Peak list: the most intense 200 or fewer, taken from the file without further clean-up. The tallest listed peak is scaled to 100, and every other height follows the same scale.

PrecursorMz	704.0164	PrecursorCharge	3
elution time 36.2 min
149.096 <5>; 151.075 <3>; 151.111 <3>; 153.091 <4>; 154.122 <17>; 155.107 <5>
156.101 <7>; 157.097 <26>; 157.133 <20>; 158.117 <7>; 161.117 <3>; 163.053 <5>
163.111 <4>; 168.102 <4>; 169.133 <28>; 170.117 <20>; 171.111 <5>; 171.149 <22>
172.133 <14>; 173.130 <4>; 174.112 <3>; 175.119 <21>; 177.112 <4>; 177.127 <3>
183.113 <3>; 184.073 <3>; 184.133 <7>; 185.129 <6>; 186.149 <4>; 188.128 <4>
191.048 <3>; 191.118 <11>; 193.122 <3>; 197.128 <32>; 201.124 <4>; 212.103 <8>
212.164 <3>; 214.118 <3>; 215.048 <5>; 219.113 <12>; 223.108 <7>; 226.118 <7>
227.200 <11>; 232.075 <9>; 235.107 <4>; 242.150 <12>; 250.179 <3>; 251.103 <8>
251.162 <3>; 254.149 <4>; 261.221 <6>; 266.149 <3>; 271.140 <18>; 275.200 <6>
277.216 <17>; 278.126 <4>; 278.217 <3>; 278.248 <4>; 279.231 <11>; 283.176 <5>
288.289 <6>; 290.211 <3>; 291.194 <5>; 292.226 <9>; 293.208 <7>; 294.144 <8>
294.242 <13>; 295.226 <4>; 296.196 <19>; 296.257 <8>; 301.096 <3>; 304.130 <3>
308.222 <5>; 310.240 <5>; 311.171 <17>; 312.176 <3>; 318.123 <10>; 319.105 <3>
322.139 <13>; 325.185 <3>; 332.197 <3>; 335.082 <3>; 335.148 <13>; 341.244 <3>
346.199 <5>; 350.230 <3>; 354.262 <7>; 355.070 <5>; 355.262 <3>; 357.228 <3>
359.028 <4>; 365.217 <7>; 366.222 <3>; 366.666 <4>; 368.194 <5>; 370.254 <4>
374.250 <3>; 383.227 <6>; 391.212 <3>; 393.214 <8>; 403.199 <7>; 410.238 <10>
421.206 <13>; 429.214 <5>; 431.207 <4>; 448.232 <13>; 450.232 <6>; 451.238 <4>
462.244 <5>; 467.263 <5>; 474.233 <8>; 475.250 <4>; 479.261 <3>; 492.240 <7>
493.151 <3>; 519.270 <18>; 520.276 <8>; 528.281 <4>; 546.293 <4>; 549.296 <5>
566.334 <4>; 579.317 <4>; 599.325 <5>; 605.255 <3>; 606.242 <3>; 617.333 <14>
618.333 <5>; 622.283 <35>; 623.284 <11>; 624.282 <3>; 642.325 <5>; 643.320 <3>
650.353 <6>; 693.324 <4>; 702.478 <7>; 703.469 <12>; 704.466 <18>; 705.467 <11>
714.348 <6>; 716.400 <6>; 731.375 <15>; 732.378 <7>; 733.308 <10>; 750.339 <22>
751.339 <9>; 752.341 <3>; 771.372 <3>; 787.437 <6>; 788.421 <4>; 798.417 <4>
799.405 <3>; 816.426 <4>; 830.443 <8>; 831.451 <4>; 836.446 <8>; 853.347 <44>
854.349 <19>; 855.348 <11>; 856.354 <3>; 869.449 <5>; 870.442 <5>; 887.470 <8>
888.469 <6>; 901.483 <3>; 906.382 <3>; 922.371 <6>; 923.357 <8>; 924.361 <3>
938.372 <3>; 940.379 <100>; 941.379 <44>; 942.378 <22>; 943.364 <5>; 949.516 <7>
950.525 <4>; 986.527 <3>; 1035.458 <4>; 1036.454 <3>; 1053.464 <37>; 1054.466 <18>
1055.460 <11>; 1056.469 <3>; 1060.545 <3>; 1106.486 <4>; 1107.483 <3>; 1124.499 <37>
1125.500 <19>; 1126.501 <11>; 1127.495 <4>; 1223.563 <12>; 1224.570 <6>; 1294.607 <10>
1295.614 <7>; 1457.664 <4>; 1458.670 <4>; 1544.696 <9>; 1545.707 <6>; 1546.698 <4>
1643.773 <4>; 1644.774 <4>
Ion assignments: y1 +R at 175.119, b2 +PV at 197.128, b3 +V at 296.196, b4 +S at 383.227, b5 +Y at 546.293, b6 +A at 617.333, b7 +V at 716.400, b8 +A at 787.437, b4-H2O at 365.217, b5-H2O at 528.281, b6-H2O at 599.325, a2 at 169.133, b4-H2O M+1 at 366.222, b6 M+1 at 618.333
Possible identities:
* PVVSYAVALSC(+57.02)QC(+57.02)ALC(+57.02)RR - 90%
Modifications: carbamidomethylation on C11, carbamidomethylation on C13 and carbamidomethylation on C16
Monoisotopic mass: 2109.0282 Da
Precursor error: -0.4 ppm
Matched intensity: 10%
Cleavages seen: 8 of 17
Measured neutral mass: 2109.027 Da
Order not shown by the fragments: P1-V2, L9-R17

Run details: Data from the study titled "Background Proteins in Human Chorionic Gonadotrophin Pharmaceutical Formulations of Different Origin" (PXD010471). The sample comes from Homo sapiens. Enzymatic digestion was performed using trypsin. Instrument used: Q Exactive. Fragmentation used: HCD.